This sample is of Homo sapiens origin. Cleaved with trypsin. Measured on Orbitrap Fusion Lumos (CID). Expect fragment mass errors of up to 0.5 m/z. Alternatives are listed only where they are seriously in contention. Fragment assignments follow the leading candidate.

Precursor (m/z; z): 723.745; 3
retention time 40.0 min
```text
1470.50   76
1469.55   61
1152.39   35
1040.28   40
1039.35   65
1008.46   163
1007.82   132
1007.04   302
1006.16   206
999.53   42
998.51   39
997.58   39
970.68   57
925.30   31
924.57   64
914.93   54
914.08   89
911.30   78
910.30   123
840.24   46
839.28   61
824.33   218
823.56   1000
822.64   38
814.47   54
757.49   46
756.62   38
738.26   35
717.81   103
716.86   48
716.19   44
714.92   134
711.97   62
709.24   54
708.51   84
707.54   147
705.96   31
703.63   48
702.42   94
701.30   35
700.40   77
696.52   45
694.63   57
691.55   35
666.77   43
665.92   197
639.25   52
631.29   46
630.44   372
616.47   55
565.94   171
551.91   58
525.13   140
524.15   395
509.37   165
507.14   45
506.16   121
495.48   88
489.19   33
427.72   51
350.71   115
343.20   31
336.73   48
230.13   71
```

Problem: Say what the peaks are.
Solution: y3 +W[Oxidation]FR at 524.15, y4 +D at 639.25, y5 +V at 738.26, y6 +T at 839.28, y7 +A at 910.30, y8 +E at 1039.35, y9 +L at 1152.39, y12 +PGY at 1469.55, y13^2+ +K[TMT6plex] at 914.08, b1 +[TMT6plex]-L at 343.20, b2 +K[TMT6plex] at 700.40, b2^2+ at 350.71, b4^2+ +PG at 427.72, b5^2+ +Y at 509.37, b6^2+ +L at 565.94, b7^2+ +E at 630.44, b8^2+ +A at 665.92, b11^2+ +TVD at 823.56, b12^2+ +W[Oxidation] at 924.57, y3-H2O at 506.16, b5-H2O at 999.53, b9-H2O^2+ at 707.54, parent-H2O^3+ at 717.81, y3 isotope at 525.13, b2 isotope at 701.30, y7 isotope at 911.30, y8 isotope at 1040.28

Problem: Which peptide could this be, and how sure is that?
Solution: [TMT6plex]-LK[TMT6plex]PGYLEATVDW[Oxidation]FR
Certainty: 90%
Other candidates: -

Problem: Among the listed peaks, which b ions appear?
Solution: b1, b2, b4, b5, b6, b7, b8, b11 and b12.

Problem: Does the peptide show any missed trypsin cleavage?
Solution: It has none.

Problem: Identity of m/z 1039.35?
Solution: m/z 1039.35: y8, the last 8 residues (EATVDWFR), charge 1+.

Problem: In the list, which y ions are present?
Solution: y3, y4, y5, y6, y7, y8, y9, y12 and y13.